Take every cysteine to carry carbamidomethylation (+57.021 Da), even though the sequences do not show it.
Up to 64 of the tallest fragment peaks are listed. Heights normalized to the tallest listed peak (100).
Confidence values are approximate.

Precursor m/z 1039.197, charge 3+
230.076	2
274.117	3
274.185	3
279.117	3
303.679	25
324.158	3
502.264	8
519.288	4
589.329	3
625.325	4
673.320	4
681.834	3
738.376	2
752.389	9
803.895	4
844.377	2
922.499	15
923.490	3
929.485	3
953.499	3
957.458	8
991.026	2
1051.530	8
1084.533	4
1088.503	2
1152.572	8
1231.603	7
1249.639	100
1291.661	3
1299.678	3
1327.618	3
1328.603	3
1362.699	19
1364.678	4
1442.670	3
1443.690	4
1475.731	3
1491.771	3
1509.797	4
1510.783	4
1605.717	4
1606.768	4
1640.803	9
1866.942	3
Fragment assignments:
- 274.185: y2 +VR
- 589.329: y5 +SEV
- 752.389: y6 +Y
- 922.499: y8 +GL
- 1051.530: y9 +E
- 1152.572: y10 +T
- 1249.639: y11 +P
- 625.325: y11++
- 1362.699: y12 +L
- 1509.797: y13 +F
- 1640.803: y14 +M
- 519.288: b4
- 681.834: b12++
- 1475.731: b13 +I
- 738.376: b13++
- 1606.768: b14 +M
- 803.895: b14++
- 1866.942: b16 +FL
- 1231.603: y11-H2O
- 1491.771: y13-H2O
- 502.264: b4-NH3
- 673.320: b12-NH3++
- 279.117: internal MF
Peptide matches:
- KYLNPPETTNFGIMFLPTEGLYSEVVR | very likely
Modifications: none | Elemental formula: C144H219N33O42S | Explained intensity: 72% | Protein match: DNA recombination protein RmuC (rmuC, A0AAX1K0M4) | Observed mass: 3114.569 Da

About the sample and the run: The sample comes from Streptococcus mutans serotype C. Experimental condition: material: cytoplasmic membrane; medium: Terleckyj defined medium; genotype: wild type. Cleavage enzyme: trypsin. The data come from Q Exactive HF.